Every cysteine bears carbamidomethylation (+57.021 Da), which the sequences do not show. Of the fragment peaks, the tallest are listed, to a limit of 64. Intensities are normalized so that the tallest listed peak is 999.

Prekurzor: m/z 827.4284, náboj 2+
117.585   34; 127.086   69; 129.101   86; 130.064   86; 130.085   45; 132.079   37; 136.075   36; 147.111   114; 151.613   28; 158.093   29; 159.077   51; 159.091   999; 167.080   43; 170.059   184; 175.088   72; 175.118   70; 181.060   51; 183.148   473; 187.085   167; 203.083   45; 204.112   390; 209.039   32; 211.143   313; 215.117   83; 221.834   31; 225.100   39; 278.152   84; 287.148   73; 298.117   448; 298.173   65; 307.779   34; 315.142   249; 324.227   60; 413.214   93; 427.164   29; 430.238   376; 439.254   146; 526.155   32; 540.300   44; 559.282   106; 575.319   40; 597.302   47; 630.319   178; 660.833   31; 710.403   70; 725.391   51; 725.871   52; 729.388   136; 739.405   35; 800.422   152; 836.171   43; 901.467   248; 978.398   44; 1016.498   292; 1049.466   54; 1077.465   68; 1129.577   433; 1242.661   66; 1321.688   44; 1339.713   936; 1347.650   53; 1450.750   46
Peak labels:
y1-17: 158.093
internal SA: 159.077
immonium W: 159.091
y1: 175.118
internal PI-28: 183.148
internal PI: 211.143
a2: 287.148
b2-17: 298.117
b2: 315.142
internal PIL: 324.227
y4-17: 413.214
y4: 430.238
internal PILD: 439.254
internal PILDT: 540.300
y5: 559.282
y6: 630.319
y14-18(2+): 725.391
y14-17(2+): 725.871
y7: 729.388
y8: 800.422
y9: 901.467
y10: 1016.498
y11: 1129.577
y12: 1242.661
y13: 1339.713
y14-17: 1450.750
Peptide: WQPILDTAVAEPSAR
Est. probability: 99%
Competing matches: -
Modified residues: none | Molecular formula: C74H116N20O23 | Explained intensity: 71% | Bonds covered: 11 of 14 | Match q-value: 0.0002 | From protein: Glycogen operon protein GlgX-like protein (glgX, A0A0K2GH55) | Protein positions: 675-689 | Protein's organism: Nitrospira moscoviensis | Observed mass: 1652.842 Da

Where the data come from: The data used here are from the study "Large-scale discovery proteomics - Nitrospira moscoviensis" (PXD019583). Taxon: Nitrospira moscoviensis. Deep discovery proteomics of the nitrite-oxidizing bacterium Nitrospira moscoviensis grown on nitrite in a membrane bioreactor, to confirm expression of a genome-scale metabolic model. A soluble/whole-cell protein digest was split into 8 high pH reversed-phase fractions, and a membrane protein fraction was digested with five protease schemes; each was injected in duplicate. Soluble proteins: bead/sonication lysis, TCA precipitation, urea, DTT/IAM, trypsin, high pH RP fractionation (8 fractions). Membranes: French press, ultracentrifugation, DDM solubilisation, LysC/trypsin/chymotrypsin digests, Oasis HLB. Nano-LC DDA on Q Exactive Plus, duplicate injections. Conditions of this sample: run type: fraction series; strain: M-1; genome: NZ_CP011801.1; material: cells; medium: NOB mineral salts medium with nitrite; setting: membrane bioreactor, steady state; extract: soluble protein fraction, high pH reversed-phase fractionated; fraction: high pH fraction 5. The enzyme used for digestion was trypsin.